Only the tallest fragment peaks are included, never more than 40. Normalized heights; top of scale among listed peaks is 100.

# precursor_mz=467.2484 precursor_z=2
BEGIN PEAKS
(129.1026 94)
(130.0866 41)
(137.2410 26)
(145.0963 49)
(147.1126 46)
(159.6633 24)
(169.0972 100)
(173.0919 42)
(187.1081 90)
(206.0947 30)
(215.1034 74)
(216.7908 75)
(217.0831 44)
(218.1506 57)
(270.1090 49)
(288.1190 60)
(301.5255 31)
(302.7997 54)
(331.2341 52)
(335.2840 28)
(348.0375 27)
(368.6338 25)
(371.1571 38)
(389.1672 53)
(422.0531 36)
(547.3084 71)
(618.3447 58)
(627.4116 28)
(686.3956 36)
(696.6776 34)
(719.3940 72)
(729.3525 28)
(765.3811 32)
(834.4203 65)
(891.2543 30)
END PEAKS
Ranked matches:
  VDTATDLAK	99%
PTMs: none; Formula: C39H68N10O16; Error: +0.8 ppm; Matched intensity: 52%; Observed mass: 932.482 Da; Residues the ladder does not order: T5-D6
Peaks accounted for: 147.1126 y1 | 218.1506 y2 | 331.2341 y3 | 547.3084 y5 | 618.3447 y6 | 719.3940 y7 | 834.4203 y8 | 215.1034 b2 | 129.1026 y1-18 | 130.0866 y1-17 | 187.1081 a2 | 270.1090 internal DTA-18 | 288.1190 internal DTA | 389.1672 internal DTAT

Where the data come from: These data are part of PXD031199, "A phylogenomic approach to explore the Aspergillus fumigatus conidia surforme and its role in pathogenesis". Conditions of this sample: material: conidial surface peptides (trypsin shaving); medium: potato dextrose agar. The protease used was trypsin. Spectrometer: Q Exactive HF.